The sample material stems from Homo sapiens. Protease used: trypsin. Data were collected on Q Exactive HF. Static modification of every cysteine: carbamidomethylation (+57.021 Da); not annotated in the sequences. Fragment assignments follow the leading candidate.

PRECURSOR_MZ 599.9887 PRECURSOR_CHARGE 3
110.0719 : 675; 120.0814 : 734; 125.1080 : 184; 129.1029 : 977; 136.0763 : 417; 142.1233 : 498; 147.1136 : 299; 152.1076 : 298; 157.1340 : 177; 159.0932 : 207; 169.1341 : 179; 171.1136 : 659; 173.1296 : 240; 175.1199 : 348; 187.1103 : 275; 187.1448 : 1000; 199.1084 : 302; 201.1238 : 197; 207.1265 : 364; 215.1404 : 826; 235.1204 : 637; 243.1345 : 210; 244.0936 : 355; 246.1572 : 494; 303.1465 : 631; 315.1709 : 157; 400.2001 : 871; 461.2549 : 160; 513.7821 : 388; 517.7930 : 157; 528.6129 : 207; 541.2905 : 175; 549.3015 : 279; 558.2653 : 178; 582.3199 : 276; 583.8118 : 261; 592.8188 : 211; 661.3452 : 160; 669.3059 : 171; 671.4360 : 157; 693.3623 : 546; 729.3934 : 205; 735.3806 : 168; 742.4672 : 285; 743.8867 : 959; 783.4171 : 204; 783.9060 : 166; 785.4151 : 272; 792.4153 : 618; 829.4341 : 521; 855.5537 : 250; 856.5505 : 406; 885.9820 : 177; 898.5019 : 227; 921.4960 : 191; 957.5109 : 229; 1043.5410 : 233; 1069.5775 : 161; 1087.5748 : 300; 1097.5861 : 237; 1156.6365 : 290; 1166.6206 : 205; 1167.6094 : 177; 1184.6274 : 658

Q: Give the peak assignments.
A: 110.07 Imm-H; 120.08 Imm-F; 159.09 Imm-W; 187.14 a2; 215.14 b2; 303.15 y2; 400.20 y3; 528.61 y13^3; 541.29 PTWR internal; 558.27 y5; 669.31 y6-NH3; 693.36 y11^2; 735.38 y12-NH3^2; 743.89 y12^2; 783.91 y13-NH3^2; 785.42 PTWRPF internal; 792.42 y13^2; 1043.54 y9

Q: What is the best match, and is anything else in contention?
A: LTPTWRPFLQASPHF
How sure: secure